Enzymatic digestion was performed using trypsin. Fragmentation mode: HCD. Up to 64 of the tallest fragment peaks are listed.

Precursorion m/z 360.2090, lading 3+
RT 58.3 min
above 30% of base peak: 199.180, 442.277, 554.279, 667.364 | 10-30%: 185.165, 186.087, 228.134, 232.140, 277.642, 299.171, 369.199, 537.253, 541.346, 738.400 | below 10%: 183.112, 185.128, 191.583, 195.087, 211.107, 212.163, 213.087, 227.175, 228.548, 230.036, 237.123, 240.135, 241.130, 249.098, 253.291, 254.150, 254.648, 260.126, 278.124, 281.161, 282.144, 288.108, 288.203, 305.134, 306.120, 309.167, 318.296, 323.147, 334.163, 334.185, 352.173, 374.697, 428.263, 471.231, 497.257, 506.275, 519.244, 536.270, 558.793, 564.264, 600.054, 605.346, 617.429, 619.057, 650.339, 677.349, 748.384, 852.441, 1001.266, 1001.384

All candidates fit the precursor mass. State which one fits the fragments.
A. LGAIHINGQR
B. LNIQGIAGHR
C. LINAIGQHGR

Candidate C. b and y ions matched to peaks: 0 for A, 3 for B and 10 for C.

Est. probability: 99%
Peak identities: 185.128 int(AI) | 186.087 int(NA) | 195.087 int(HG) | 199.180 a2 | 227.175 b2 | 228.134 int(IN) | 232.140 y2 | 277.642 y5++ | 299.171 int(INA) | 323.147 int(GQH) | 334.185 y6++ | 352.173 y3-NH3 | 369.199 y3 | 497.257 y4 | 537.253 y5-NH3 | 554.279 y5 | 650.339 y6-NH3 | 667.364 y6 | 738.400 y7 | 852.441 y8